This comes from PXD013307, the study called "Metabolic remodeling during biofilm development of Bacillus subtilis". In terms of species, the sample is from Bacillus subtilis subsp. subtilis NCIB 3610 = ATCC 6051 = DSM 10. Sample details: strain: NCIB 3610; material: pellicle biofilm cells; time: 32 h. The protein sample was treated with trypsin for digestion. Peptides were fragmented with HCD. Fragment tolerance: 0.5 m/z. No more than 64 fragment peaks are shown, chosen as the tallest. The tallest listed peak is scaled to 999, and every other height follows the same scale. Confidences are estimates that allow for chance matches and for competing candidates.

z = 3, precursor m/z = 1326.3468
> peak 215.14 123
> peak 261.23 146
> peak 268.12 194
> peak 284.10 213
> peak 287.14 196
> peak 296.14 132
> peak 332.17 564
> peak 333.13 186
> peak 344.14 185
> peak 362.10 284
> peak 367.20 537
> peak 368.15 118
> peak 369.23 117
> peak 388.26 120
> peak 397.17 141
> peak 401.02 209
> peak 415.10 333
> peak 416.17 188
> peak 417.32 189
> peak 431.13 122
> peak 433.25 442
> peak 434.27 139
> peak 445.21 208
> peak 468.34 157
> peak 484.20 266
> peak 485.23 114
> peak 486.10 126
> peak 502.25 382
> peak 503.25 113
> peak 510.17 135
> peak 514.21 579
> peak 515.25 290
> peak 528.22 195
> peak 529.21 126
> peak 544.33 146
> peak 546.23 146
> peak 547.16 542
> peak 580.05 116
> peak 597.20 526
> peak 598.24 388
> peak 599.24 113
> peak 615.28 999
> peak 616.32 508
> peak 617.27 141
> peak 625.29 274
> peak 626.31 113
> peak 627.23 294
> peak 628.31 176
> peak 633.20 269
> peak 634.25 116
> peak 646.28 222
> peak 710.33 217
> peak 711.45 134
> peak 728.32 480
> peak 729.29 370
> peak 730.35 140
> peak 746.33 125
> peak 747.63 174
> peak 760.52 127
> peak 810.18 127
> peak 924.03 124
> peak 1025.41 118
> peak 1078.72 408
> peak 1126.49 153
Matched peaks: 362.10 -> y3, 433.25 -> y4, 547.16 -> y5, 646.28 -> y6, 1025.41 -> y9, 332.17 -> b3, 445.21 -> b4, 546.23 -> b5, 633.20 -> b6, 746.33 -> b7, 344.14 -> y3-H2O, 528.22 -> b5-H2O, 615.28 -> b6-H2O, 728.32 -> b7-H2O, 434.27 -> y4 M+1, 616.32 -> b6-H2O M+1, 634.25 -> b6 M+1
Candidate peptides:
1. IAFLTSIPGILEDANLSDAYIEESFLEHELVNANTK 90%
Monoisotopic mass: 3975.9993 Da
Mass error: +4.8 ppm
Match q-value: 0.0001
Order not shown by the fragments: I1-F3, P8-E27, H28-L30, N34-K36